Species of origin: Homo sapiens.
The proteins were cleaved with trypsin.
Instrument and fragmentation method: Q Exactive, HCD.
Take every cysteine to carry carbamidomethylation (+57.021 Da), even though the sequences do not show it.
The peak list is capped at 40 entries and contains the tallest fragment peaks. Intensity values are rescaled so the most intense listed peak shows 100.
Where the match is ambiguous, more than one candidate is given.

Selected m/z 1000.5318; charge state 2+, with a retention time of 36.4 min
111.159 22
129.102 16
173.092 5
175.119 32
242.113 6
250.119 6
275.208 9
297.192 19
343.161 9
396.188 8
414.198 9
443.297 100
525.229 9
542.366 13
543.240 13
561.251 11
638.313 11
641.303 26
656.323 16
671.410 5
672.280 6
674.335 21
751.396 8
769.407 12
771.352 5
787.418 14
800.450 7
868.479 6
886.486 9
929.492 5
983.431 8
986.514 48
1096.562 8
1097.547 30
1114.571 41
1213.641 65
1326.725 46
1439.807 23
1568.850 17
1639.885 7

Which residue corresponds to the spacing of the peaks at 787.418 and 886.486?
The spacing of 99.068 matches valine (V), whose residue mass is 99.068.

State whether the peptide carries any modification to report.
No reportable modification.

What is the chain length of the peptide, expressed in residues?
Length: 19 residues.

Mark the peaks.
129.102 y1-H2O+, 173.092 b2+, 242.113 b3-H2O+, 275.208 y2+, 297.192 int. PAK, 343.161 b4-H2O+, 414.198 b5-H2O+, 443.297 y4+, 542.366 y5+, 543.240 b6-H2O+, 561.251 b6+, 656.323 b7-H2O+, 671.410 y6+, 674.335 b7+, 769.407 b8-H2O+, 787.418 b8+, 800.450 y7+, 868.479 b9-H2O+, 886.486 b9+, 929.492 y8+, 986.514 y9+, 1096.562 y10-H2O+, 1097.547 y10-NH3+, 1114.571 y10+, 1213.641 y11+, 1326.725 y12+, 1439.807 y13+, 1568.850 y14+, 1639.885 y15+

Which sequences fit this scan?
ATSTAELLVQGEEEVPAKK
Conf.: 99%
Could also be: none close

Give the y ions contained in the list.
y2, y4, y5, y6, y7, y8, y9, y10, y11, y12, y13, y14 and y15.

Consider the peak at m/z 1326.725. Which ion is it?
The ion y12+ gives the peak at m/z 1326.725; it corresponds to the last 12 residues (LVQGEEEVPAKK), charge 1+.

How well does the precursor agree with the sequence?
Error in ppm: +0.8 (calculated m/z 1000.5310).